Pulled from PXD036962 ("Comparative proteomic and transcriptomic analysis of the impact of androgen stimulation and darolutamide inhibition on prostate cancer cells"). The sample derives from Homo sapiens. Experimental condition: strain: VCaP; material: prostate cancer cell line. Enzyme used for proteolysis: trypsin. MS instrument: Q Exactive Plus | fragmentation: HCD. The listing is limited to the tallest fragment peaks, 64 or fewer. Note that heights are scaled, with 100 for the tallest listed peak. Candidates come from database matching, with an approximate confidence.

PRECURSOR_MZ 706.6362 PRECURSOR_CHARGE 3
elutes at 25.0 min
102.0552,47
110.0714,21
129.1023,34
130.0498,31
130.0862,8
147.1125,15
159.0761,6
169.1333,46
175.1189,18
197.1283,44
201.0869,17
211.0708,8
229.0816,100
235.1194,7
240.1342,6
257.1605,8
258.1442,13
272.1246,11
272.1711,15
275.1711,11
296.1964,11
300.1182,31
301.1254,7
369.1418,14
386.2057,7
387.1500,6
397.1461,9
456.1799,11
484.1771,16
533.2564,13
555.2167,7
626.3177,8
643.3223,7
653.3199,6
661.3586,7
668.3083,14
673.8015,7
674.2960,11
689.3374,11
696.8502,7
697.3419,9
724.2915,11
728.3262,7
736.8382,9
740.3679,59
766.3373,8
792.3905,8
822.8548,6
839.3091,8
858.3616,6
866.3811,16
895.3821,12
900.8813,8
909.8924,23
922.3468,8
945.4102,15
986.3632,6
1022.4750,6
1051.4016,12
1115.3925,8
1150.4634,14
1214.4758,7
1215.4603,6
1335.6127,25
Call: [Formyl]-AEASSGDHPTDTEMKEEQK (confidence 0.75)
Precursor neutral mass: 2116.887 Da
Assignments: immonium E = 102.0552, immonium H = 110.0714, y1-H2O = 129.1023, y1-NH3 = 130.0862, y1 = 147.1125, int(AS) = 159.0761, a2 = 201.0869, b2-H2O = 211.0708, b2 = 229.0816, int(HP) = 235.1194, y2-H2O = 257.1605, y2-NH3 = 258.1442, a3 = 272.1246, y2 = 275.1711, b3 = 300.1182, b4-H2O = 369.1418, y3-H2O = 386.2057, b4 = 387.1500, int(SGDH) = 397.1461, y4 = 533.2564, y11^2 = 668.3083, y12-NH3^2 = 728.3262, y12^2 = 736.8382, y6 = 792.3905, y14^2 = 822.8548, y15^2 = 866.3811, y16-H2O^2 = 900.8813, y16^2 = 909.8924, y17^2 = 945.4102, y8 = 1022.4750, y11 = 1335.6127